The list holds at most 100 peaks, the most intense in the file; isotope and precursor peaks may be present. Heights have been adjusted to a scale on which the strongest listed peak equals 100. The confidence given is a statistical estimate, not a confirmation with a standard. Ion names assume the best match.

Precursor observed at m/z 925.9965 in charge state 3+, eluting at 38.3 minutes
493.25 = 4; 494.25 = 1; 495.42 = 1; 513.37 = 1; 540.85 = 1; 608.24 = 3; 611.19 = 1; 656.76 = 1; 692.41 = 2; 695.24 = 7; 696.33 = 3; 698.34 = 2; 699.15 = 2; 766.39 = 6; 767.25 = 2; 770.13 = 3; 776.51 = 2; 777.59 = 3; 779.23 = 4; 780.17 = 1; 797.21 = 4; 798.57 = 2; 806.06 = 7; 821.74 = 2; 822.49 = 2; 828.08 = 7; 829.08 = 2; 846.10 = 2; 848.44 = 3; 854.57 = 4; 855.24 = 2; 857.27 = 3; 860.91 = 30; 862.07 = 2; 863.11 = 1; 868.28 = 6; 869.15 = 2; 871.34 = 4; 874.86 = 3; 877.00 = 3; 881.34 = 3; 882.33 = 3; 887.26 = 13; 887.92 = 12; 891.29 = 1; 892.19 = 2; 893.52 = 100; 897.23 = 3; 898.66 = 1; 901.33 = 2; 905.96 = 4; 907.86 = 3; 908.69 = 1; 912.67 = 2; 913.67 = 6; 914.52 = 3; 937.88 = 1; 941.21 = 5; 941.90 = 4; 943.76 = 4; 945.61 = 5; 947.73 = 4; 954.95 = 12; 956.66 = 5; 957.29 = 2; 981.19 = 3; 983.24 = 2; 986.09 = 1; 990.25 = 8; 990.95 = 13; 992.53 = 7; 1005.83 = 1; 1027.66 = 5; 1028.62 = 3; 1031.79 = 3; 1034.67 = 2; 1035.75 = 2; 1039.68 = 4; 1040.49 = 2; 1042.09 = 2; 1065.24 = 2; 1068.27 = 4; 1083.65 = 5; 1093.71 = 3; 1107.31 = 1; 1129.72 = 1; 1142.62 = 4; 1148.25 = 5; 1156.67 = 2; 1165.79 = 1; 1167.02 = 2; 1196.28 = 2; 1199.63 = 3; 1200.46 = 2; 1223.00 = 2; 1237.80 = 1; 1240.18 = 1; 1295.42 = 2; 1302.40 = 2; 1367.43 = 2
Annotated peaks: 493.25 (y5), 608.24 (y6), 695.24 (y7), 766.39 (y8), 871.34 (y17(2+)), 954.95 (y18(2+)), 698.34 (b6), 868.28 (b8), 874.86 (b16(2+)), 992.53 (b19-98(2+)), 893.52 (parent-98(3+)), 494.25 (y5 iso1), 696.33 (y7 iso1), 767.25 (y8 iso1), 869.15 (b8 iso1)
Matches: {"SVS(ph)KESVAS(ph)MGADS(ph)GDDFASDGSSSR": 0.75, "S(ph)VSKESVAS(ph)MGADS(ph)GDDFASDGSSSR": 0.15}
The fragments leave the site open.
Organism: Mus musculus

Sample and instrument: The sample was taken from Mus musculus. Experimental condition: run type: fraction series; material: testis; extract: phosphopeptides, SCX-IMAC enrichment; fraction: 2. enzyme=trypsin. MS/MS on LTQ Orbitrap, fragmentation by CID. MS2 resolution: low (0.5 m/z tolerance).